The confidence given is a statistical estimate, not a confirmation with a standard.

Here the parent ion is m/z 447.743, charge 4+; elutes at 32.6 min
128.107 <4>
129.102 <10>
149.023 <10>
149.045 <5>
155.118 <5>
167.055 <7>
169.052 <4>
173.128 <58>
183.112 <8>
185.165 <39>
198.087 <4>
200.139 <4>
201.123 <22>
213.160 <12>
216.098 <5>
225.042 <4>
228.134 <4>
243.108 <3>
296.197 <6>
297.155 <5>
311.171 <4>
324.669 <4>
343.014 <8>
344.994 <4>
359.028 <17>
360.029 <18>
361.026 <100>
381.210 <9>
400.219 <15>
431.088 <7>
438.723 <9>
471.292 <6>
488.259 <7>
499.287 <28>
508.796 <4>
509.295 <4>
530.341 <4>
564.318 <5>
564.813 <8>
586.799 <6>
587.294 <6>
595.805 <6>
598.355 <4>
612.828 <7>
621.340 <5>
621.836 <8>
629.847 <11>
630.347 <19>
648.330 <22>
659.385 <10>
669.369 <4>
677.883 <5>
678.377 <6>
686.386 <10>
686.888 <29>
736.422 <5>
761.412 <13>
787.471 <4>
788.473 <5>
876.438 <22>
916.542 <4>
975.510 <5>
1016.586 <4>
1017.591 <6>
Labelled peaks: {"y1-H2O": 129.102, "b2-NH3": 183.112, "b2": 200.139, "b3-H2O": 311.171, "y5++": 324.669, "y6++": 381.210, "b4": 400.219, "y7++": 438.723, "a5": 471.292, "y8++": 488.259, "b5": 499.287, "y10-H2O++": 586.799, "y10-NH3++": 587.294, "y10++": 595.805, "b6": 598.355, "y5": 648.330, "y6": 761.412, "y7": 876.438, "y8": 975.510}
Candidates, best first:
1) KAEAVVNTVDISEREK (very strong, 99%)
Modifications: none | Calculated monoisotopic mass: 1786.9425 Da | Explained intensity: 27% | Bond coverage: 8 of 15 | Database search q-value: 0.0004 | Protein: pre-rRNA 2'-O-ribose RNA methyltransferase FTSJ3 (FTSJ3, Q8IY81) | Location: 763-778 | Protein's organism: Homo sapiens | Residues whose order the peaks leave open: K1-A2, E3-A4, N7-T8, S12-K16

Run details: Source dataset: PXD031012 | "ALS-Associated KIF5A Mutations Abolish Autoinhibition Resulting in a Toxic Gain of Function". The material is from Homo sapiens. Anti-V5 immunoprecipitation from transfected SK-N-AS lysates, soft elution, short SDS-PAGE, in-gel trypsin digestion; nanoAcquity C18 nanoLC, 90 min gradient, Q Exactive positive ESI, top-10 DDA with HCD. The sample: strain: SK-N-AS; material: cell lysate; treatment: anti-V5 immunoprecipitation; time: 24 h after transfection; extract: V5 immunoprecipitate eluate; method: nanoLC C18, positive mode, DDA, Q Exactive. The enzyme used for digestion was trypsin.